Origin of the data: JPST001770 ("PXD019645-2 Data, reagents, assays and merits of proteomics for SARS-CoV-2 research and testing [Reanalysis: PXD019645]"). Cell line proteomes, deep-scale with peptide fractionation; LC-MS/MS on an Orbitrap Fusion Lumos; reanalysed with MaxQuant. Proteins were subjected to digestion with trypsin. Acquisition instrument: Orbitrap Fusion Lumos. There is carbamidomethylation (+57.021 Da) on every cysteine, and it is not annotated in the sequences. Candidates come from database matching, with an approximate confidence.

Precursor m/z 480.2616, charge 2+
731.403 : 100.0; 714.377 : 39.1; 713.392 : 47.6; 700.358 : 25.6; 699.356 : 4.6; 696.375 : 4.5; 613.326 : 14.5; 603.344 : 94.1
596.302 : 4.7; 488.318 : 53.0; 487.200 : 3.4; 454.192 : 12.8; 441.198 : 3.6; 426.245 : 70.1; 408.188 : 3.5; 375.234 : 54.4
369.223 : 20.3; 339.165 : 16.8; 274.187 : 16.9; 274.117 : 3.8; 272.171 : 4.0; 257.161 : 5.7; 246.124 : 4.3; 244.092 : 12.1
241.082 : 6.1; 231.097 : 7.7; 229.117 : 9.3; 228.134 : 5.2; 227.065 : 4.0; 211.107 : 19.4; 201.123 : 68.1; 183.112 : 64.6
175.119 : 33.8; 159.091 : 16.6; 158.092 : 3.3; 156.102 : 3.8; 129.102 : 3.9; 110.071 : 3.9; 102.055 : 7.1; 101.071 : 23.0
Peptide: EVQDLTVR
Match probability: 0.99
Modified residues: none
Elemental formula: C40H70N12O15
Precursor mass error: +0.3 ppm
Explained intensity: 69%
Bonds covered: 6 of 7
Measured neutral mass: 958.509 Da
Matched peaks: y1 +R 175.119, y2 +V 274.187, y3 +T 375.234, y4 +L 488.318, y5 +D 603.344, y6 +Q 731.403, b2 +EV 229.117, y1-NH3 158.092, y2-NH3 257.161, y6-H2O 713.392, y6-NH3 714.377, b2-H2O 211.107, b3-H2O 339.165, b4-H2O 454.192, a1 102.055, a2 201.123, internal VQ 228.134, internal QD 244.092, Imm-Q 101.071